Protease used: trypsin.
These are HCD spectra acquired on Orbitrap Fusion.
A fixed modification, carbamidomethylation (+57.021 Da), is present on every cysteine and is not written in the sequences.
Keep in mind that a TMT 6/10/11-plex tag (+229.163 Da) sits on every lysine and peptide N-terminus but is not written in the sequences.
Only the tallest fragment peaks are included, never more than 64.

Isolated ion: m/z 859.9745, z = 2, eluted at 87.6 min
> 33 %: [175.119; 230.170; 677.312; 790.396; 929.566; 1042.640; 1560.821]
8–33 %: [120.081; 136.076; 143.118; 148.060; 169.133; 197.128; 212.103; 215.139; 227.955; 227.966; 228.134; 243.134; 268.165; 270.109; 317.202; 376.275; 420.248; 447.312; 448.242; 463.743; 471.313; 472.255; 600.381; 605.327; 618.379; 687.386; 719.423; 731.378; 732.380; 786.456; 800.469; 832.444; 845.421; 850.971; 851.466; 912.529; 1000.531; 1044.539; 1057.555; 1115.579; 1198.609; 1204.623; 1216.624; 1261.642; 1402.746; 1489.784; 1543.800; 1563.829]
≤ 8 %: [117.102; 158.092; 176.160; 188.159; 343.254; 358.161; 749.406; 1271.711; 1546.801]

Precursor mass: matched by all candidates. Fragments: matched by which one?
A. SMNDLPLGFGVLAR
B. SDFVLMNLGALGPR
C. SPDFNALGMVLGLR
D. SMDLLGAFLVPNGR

Result: A, SMNDLPLGFGVLAR. Counting the matched b and y ions gives 13 for A, 3 for B, 6 for C and 5 for D.

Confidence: 0.99
Assignments: imm(F) (120.081), y1-NH3 (158.092), y1 (175.119), intact tag (230.170), int. PLG (268.165), b1 (317.202), a2 (420.248), b2 (448.242), int. PLGFG (472.255), b4 (677.312), y7 (719.423), b5 (790.396), prec-H2O++ (850.971), prec-NH3++ (851.466), y9-NH3 (912.529), b7 (1000.531), y10 (1042.640), b8 (1057.555), b9 (1204.623), b10 (1261.642), y12 (1271.711), y13 (1402.746)